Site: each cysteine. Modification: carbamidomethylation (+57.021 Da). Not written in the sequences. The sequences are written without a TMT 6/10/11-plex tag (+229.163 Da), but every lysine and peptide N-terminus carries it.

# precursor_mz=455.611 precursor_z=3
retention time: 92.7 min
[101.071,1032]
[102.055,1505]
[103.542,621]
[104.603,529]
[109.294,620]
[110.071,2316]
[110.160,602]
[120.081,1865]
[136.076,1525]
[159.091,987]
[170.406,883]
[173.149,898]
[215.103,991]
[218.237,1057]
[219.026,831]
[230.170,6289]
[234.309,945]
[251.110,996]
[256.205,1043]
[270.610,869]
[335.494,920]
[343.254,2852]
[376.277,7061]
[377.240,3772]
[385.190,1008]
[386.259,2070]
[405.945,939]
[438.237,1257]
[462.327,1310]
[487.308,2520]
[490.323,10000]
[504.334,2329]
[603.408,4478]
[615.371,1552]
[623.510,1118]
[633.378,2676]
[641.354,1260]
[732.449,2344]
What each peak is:
376.277 y1 +K
504.334 y2 +Q
633.378 y3 +E
343.254 b1 +I
490.323 b2 +F
732.449 b4 +EL
487.308 y2-NH3
615.371 y3-H2O
462.327 a2
101.071 Q immonium
102.055 E immonium
120.081 F immonium
230.170 whole tag
Putative peptide: IFELEQK
Match confidence: 0.95
Other contenders: n/a
Chemical formula: C58[13C]8H107N11[15N]2O17; Monoisotopic mass: 1363.8117 Da; Intensity explained: 57%; Bond coverage: 5 of 6; Organism: Felis catus; Neutral mass: 1363.811 Da; Stretches of unproven order: E3-L4

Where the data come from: Origin (species): Felis catus. Digestion of the proteins employed trypsin. Note that the instrument was Orbitrap Fusion Lumos.